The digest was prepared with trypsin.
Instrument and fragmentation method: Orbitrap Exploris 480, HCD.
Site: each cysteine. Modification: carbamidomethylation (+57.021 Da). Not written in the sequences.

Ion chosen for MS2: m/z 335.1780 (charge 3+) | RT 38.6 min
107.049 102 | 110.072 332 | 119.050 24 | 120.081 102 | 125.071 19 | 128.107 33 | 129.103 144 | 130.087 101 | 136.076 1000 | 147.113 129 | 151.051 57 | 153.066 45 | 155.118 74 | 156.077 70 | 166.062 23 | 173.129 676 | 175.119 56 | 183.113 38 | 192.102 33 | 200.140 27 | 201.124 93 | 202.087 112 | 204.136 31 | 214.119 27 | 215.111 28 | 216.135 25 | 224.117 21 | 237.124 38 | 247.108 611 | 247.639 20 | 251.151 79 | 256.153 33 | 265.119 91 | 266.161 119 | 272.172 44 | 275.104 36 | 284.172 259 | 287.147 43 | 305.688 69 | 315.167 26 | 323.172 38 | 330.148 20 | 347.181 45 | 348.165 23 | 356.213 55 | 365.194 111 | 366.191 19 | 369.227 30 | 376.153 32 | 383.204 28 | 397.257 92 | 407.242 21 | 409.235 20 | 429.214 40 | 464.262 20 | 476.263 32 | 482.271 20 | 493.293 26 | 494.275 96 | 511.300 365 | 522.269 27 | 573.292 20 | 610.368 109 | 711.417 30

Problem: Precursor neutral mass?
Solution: 1002.512 Da. Working: subtract the proton mass 1.00728 from the m/z, then multiply by 3.

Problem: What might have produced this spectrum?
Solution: EYTVNLHK
How sure: near certain, 99%

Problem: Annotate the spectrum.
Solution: 110.07 [immonium H], 129.10 [y1-H2O], 130.09 [y1-NH3], 136.08 [immonium Y], 147.11 [y1], 173.13 [TV-CO internal], 183.11 [TV-H2O internal], 201.12 [TV internal], 214.12 [VN internal], 247.64 [y4-NH3++], 251.15 [LH internal], 256.15 [y4++], 265.12 [a2], 266.16 [y2-H2O], 275.10 [b2-H2O], 284.17 [y2], 305.69 [y5++], 315.17 [TVN internal], 356.21 [y6++], 365.19 [NLH internal], 376.15 [b3-H2O], 397.26 [y3], 429.21 [b7++], 464.26 [VNLH internal], 493.29 [y4-H2O], 494.28 [y4-NH3], 511.30 [y4], 610.37 [y5], 711.42 [y6]

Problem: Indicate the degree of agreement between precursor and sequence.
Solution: Compared with the calculated m/z (335.1784), the error amounts to -1.3 ppm.